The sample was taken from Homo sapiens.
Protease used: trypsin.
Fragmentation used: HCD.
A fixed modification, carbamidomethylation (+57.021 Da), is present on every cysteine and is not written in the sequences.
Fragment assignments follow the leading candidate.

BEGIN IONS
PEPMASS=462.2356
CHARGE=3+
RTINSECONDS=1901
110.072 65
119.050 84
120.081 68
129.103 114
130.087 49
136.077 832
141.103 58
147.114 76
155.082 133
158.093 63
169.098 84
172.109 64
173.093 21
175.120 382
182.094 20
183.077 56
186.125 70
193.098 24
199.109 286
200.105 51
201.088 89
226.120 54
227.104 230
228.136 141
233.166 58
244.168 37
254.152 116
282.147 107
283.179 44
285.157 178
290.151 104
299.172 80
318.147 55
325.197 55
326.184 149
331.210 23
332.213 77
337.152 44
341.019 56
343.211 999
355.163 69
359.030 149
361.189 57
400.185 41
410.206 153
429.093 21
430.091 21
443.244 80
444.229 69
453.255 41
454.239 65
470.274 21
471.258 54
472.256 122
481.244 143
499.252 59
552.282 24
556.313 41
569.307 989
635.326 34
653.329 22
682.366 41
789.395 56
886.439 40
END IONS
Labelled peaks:
136.08  immonium Y
141.10  int. AP-CO
155.08  int. PG
158.09  y_1-NH3
169.10  int. AP
172.11  y_3²⁺
173.09  a_2
175.12  y_1
183.08  b_2-H2O
199.11  int. PE-CO
200.11  int. QA
201.09  b_2
226.12  int. APG
227.10  int. PE
228.14  int. VQ
282.15  b_3-H2O
285.16  y_5²⁺
299.17  int. AVQ
318.15  int. PGY
326.18  y_3-NH3
343.21  y_3
410.21  b_4-H2O
454.24  y_4-H2O
471.26  a_5
472.26  y_4
481.24  b_5-H2O
499.25  b_5
552.28  y_5-NH3
569.31  y_5
653.33  b_7
789.40  y_7
886.44  y_8
Suggested sequence: EAVQAPGYPEPAR (confidence 99%)
Elemental formula: C61H93N17O20
Calculated mass: 1383.6783 Da
Bond coverage: 8 of 12
Organism: Homo sapiens
Measured neutral mass: 1383.685 Da